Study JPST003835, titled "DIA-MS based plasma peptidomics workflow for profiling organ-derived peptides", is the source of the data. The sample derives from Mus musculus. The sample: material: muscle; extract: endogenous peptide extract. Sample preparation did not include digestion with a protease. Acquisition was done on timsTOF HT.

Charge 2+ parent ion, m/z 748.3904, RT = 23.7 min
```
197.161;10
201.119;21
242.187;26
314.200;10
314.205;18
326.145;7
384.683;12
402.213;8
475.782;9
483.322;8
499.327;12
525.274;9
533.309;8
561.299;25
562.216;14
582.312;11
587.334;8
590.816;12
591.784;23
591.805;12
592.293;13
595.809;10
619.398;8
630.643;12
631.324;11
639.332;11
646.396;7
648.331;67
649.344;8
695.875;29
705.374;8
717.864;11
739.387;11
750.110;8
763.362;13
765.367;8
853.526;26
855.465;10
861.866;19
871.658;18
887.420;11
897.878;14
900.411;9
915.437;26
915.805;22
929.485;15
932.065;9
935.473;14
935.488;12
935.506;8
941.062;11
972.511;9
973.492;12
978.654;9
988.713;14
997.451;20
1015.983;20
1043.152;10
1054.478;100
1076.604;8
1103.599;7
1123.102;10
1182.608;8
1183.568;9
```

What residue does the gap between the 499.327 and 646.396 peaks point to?
The peaks are 147.069 apart, matching phenylalanine (F) with residue mass 147.068.

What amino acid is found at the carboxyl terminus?
Serine [S].

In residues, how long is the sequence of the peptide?
Residue count: 14.

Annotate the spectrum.
- y5, 561.299
- y7 +SD, 763.362
- y9 +FS, 997.451
- y10 +G, 1054.478
- y11(2+) +K, 591.784
- y12(2+) +L, 648.331
- b3 +SIL, 314.205
- b5 +KG, 499.327
- b6 +F, 646.396
- b9 +SSD, 935.488
- b12(2+) +ARD, 639.332
- b13(2+) +L, 695.875
- b8-17(2+), 402.213
- parent-18(2+), 739.387

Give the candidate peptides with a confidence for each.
{"SILKGFSSDARDLS": "almost certain"}

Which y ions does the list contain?
y5, y7, y9, y10, y11 and y12.

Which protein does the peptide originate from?
Parvalbumin alpha (Pvalb, P32848), residues 66 to 79.